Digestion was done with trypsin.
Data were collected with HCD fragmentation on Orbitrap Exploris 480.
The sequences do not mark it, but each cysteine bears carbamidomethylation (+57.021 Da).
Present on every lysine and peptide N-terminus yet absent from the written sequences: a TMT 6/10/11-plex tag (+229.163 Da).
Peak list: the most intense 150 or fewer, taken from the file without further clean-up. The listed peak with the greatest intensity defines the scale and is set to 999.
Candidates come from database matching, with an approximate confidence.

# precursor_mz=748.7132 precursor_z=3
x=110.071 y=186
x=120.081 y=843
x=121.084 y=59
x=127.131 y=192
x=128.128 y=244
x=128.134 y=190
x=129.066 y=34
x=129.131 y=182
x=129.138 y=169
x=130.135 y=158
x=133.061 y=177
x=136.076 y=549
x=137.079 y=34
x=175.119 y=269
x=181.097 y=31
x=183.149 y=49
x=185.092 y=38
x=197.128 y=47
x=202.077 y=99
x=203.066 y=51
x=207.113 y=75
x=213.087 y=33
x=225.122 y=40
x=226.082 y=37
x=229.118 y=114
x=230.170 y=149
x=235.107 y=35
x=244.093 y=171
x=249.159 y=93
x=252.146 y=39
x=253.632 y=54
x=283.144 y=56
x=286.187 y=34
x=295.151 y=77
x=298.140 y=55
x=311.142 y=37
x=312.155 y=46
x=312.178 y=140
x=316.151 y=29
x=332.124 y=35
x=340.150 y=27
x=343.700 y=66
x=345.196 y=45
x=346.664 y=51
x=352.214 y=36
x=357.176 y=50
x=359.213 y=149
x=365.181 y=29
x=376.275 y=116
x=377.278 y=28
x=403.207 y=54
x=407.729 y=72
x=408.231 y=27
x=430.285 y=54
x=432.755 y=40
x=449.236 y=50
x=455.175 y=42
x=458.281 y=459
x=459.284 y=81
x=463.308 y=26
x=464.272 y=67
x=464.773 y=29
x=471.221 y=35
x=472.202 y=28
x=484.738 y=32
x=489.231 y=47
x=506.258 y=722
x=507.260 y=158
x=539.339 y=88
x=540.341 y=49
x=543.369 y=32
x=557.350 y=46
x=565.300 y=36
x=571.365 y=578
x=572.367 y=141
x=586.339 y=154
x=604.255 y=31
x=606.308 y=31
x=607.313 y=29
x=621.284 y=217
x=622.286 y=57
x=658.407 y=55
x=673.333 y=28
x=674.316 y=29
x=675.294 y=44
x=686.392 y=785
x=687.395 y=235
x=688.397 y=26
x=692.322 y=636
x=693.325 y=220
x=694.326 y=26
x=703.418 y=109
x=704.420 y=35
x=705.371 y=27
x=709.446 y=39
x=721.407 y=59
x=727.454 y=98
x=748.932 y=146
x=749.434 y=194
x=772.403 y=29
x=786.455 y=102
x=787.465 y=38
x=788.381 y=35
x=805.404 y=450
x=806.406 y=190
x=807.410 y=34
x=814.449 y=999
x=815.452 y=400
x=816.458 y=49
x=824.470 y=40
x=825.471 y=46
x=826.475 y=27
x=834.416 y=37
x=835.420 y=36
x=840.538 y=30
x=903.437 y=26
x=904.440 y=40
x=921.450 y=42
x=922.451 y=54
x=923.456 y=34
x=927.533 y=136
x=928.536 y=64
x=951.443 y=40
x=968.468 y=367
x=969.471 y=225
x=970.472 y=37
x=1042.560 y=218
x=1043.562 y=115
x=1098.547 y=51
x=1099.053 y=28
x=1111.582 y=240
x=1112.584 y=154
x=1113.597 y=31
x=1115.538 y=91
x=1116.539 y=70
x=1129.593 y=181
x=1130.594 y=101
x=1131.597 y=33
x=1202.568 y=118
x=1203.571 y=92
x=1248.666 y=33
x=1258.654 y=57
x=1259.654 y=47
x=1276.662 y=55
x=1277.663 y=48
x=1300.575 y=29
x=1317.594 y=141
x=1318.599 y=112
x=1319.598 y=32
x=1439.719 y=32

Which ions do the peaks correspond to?
b5+ 814.449 | F immonium 120.081 | b4+ 686.392 | y4+ 506.258 | y6+ 692.322 | b3+ 571.365 | Y immonium 136.076 | b2+ 458.281 | y7+ 805.404 | b5+ iso1 815.452 | y8+ 968.468 | y1+ 175.119 | reporter ion 128.128 | b8-H2O+ 1111.582 | b4+ iso1 687.395 | y8+ iso1 969.471 | y6+ iso1 693.325 | b7+ 1042.560 | y5+ 621.284 | reporter ion 127.131 | y7+ iso1 806.406 | reporter ion 128.134 | H immonium 110.071 | reporter ion 129.131 | b8+ 1129.593 | int(DQ) 244.093 | reporter ion 129.138 | reporter ion 130.135 | y4+ iso1 507.260 | b8-H2O+ iso1 1112.584 | cleaved tag 230.170 | b1+ 359.213 | b3+ iso1 572.367 | y11+ 1317.594 | y2+ 312.178 | b6+ 927.533 | y10+ 1202.568 | b7+ iso1 1043.562 | int(ID) 229.118 | y11+ iso1 1318.599 | a5+ 786.455 | b8+ iso1 1130.594 | y10+ iso1 1203.571 | y9+ 1115.538 | b2+ iso1 459.284 | y2-NH3+ 295.151 | int(SF-CO) 207.113 | y9+ iso1 1116.539 | b6+ iso1 928.536 | F immonium iso1 121.084 | y5+ iso1 622.286 | b9-H2O+ 1258.654 | b9+ 1276.662 | int(IDS-H2O) 298.140 | y4++ 253.632 | a2+ 430.285 | y7++ 403.207 | int(DS) 203.066 | y6++ 346.664 | y3+ 449.236 | int(IDQ) 357.176 | b5+ iso2 816.458 | b9+ iso1 1277.663 | b9-H2O+ iso1 1259.654 | y4-NH3+ 489.231 | y6-NH3+ 675.294 | y3++ 225.122 | y8-NH3+ 951.443 | a5+ iso1 787.465 | y8+ iso2 970.472 | y5++ 311.142 | int(SF) 235.107 | y7-NH3+ 788.381 | Y immonium iso1 137.079 | y7+ iso2 807.410 | b8+ iso2 1131.597 | a9+ 1248.666 | y8++ 484.738 | a3+ 543.369 | b10+ 1439.719 | y11+ iso2 1319.598 | b8-H2O+ iso2 1113.597 | y5-NH3+ 604.255 | y11-NH3+ 1300.575 | y6-H2O+ 674.316 | int(IDS) 316.151 | int(DQID) 472.202 | y6+ iso2 694.326 | b4+ iso2 688.397

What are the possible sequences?
EVIDQIDSFYIADGHHR (confidence 0.99)

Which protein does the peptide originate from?
DUF1015 domain-containing protein (EG352_01605, A0AAD1DUU0, Chryseobacterium indologenes), residues 193 to 209 (other genes whose proteins hold it: 4).